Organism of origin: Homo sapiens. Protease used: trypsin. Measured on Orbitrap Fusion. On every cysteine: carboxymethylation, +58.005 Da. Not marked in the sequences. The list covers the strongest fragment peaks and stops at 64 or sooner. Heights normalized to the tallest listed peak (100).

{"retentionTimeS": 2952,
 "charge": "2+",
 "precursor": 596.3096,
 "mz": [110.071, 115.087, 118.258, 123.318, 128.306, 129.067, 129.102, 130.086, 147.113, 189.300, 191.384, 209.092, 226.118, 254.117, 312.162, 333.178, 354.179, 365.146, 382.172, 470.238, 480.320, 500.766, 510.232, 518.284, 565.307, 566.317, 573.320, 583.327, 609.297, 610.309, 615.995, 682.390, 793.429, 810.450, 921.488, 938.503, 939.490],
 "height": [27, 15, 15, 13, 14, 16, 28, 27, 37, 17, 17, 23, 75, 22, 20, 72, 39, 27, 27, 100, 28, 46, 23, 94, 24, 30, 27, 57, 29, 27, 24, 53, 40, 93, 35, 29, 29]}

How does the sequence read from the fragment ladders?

The precursor ion (m/z 596.3096, charge 2+) has a neutral mass of 1190.605 Da.

The y series goes from the C-terminus, and its starting value is water plus a proton (19.018):
y1 147.113: +128.095 = K
y? 333.178: +186.065 = tentatively W, or A + D, or E + G, order unknown
y? 470.238: +137.060 = H
y? 583.327: +113.089 = L/I
y? 682.390: +99.063 = V
y? 810.450: +128.060 = Q
y? 938.503: +128.053 = Q
From the end of the y ladder to the whole peptide (MH+): 253.11 = an open gap

b series from the N-terminal end, starting value H+ (1.007):
b? 254.117: +253.110 = an open gap
b? 382.172: +128.055 = Q
b? 510.232: +128.060 = Q
b? 609.297: +99.065 = V

That gives [gap 253.110]QQVLH[gap 186.065]K; these steps do not settle the rest. L stands for leucine or isoleucine, which have the same mass.

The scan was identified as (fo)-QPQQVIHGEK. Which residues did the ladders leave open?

(fo)-QP weighs 253.106, for the gap of 253.110.
GE weighs 186.064, for the gap of 186.065.
The whole peptide comes to 1190.604 Da, against 1190.605 measured.

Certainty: 90%
Annotated peaks: 110.07 imm. H, 129.07 a1, 129.10 y1-H2O, 130.09 y1-NH3, 147.11 y1, 226.12 a2, 254.12 b2, 333.18 y3, 354.18 a3, 365.15 b3-NH3, 382.17 b3, 470.24 y4, 510.23 b4, 518.28 y9++, 565.31 y5-H2O, 583.33 y5, 609.30 b5, 682.39 y6, 793.43 y7-NH3, 810.45 y7, 921.49 y8-NH3, 938.50 y8